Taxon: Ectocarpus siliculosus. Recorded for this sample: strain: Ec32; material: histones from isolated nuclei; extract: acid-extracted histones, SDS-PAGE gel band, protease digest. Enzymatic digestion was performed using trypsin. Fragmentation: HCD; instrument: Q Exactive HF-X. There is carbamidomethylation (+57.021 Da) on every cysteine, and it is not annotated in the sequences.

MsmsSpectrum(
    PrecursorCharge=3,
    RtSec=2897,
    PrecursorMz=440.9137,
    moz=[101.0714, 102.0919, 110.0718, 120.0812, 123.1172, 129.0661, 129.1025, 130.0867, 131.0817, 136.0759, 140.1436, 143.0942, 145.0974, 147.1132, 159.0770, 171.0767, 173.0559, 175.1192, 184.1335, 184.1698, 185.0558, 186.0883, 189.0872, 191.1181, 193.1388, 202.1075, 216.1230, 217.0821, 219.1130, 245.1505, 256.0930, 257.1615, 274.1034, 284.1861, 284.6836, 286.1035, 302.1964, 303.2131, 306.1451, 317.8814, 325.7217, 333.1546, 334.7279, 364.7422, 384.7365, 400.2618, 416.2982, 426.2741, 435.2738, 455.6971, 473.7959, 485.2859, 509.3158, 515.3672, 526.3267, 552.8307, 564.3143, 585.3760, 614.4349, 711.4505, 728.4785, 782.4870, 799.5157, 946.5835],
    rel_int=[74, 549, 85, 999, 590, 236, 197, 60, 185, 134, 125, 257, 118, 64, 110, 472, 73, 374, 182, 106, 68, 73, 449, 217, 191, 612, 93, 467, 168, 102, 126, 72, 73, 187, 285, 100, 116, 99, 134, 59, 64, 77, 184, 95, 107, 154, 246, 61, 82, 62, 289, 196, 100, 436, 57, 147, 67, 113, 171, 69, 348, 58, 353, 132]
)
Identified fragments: y1 175.1192; y2 303.2131; y3 416.2982; y4 515.3672; y5 614.4349; y6 728.4785; y6²⁺ 364.7422; y7 799.5157; y7²⁺ 400.2618; y8 946.5835; y8²⁺ 473.7959; y9²⁺ 509.3158; y10²⁺ 552.8307; b2 217.0821; y6-NH3 711.4505; y7-NH3 782.4870; b3-H2O 286.1035; a2 189.0872; int SA-CO 131.0817; int SA 159.0770; int AN 186.0883; int AF-CO 191.1181; int AF 219.1130; int DSA-H2O 256.0930; int DSA 274.1034; int SAF 306.1451; int FAN 333.1546; int NVVL 426.2741; Imm-F 120.0812
Sequence: TDSAFANVVLKR
Probability correct: 0.99
Mods: none; Formula: C58H97N17O18; Mass error: -0.4 ppm; Intensity explained: 51%; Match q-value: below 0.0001; From protein: Cytoplasmic ribosomal protein L18 (Esi_0017_0105, D7FML2); Residues: 41-52; Organism: Ectocarpus siliculosus; Observed mass: 1319.719 Da; Residues whose order the peaks leave open: T1-D2